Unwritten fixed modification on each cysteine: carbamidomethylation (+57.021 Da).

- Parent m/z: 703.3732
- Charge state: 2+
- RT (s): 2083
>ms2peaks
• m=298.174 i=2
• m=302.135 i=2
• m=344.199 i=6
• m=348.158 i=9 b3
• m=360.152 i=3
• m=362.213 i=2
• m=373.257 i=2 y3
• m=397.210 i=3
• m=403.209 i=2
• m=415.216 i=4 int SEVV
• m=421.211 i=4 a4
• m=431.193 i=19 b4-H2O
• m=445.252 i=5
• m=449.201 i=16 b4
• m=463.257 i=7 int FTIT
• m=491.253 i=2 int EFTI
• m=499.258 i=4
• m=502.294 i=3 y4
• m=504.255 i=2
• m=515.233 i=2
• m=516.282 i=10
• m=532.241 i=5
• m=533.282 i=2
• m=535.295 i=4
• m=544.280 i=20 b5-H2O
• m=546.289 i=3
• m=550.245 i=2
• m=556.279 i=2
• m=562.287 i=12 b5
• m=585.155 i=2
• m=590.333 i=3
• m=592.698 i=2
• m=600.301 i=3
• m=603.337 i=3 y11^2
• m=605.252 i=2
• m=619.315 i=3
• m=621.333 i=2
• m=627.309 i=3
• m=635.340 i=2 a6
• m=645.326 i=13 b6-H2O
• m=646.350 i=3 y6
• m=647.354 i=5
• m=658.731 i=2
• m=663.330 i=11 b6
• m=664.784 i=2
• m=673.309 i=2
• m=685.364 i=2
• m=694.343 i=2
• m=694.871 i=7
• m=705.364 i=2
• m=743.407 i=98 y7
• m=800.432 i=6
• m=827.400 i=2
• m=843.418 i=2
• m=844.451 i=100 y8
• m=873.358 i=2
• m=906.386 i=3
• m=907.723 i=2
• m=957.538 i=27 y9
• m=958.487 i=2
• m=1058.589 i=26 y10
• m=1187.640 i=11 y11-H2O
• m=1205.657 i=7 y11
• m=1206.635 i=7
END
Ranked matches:
1) AEFTITPGSEVVR, 0.99
Modified residues: none; Molecular formula: C62H100N16O21; Error: +4.9 ppm; Bonds covered: 8 of 12; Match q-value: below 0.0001; Neutral mass: 1404.732 Da

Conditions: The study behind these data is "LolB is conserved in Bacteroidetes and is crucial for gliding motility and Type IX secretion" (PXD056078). Sample origin: Flavobacterium johnsoniae. The proteins were cleaved with trypsin. The mass spectrometer used for acquisition was timsTOF Pro.